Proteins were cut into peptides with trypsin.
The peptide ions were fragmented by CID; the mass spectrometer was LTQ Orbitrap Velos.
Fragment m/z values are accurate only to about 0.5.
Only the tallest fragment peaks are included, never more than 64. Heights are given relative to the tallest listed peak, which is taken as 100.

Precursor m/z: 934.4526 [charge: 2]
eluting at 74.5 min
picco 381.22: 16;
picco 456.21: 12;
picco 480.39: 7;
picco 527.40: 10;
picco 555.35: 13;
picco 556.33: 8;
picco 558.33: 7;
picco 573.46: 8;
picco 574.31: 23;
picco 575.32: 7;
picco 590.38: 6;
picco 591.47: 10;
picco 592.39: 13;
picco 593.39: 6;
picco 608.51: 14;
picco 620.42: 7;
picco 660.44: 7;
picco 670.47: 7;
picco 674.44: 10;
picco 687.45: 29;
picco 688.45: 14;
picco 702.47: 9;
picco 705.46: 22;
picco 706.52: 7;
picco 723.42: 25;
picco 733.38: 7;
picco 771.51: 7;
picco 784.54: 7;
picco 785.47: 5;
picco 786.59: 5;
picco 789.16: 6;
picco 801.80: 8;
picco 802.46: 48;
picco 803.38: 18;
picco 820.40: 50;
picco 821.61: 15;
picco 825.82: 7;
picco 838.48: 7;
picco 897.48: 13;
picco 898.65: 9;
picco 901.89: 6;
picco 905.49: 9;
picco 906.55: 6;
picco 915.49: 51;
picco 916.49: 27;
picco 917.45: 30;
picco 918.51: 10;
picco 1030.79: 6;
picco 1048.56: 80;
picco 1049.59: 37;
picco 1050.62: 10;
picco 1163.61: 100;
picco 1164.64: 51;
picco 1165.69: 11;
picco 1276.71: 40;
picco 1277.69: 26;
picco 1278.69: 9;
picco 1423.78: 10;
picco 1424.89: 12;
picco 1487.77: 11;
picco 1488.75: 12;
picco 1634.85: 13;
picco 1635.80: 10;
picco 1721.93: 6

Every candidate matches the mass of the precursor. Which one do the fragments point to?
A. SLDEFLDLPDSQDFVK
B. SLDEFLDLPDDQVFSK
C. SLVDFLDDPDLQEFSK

Option: B; peptide: SLDEFLDLPDDQVFSK.

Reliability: 99%
Matched peaks:
* 1163.61 = y10+
* 1048.56 = y9+
* 1164.64 = y10+ isotope
* 915.49 = b8-H2O+
* 820.40 = b7+
* 802.46 = b7-H2O+
* 1276.71 = y11+
* 1049.59 = y9+ isotope
* 917.45 = y8-H2O+
* 687.45 = b6-H2O+
* 916.49 = b8-H2O+ isotope
* 1277.69 = y11+ isotope
* 723.42 = y6+
* 574.31 = b5-H2O+
* 705.46 = b6+ or y6-H2O+
* 803.38 = b7-H2O+ isotope
* 381.22 = y3+
* 688.45 = b6-H2O+ isotope
* 608.51 = y5+
* 1634.85 = b14+
* 592.39 = b5+
* 1488.75 = b13+ isotope
* 1487.77 = b13+
* 1635.80 = b14+ isotope
* 1423.78 = y12+
* 591.47 = y5-NH3+
* 905.49 = a8+
* 573.46 = y10-H2O++
* 480.39 = y4+
* 838.48 = y7+
* 593.39 = b5+ isotope
* 590.38 = y5-H2O+
* 1721.93 = b15+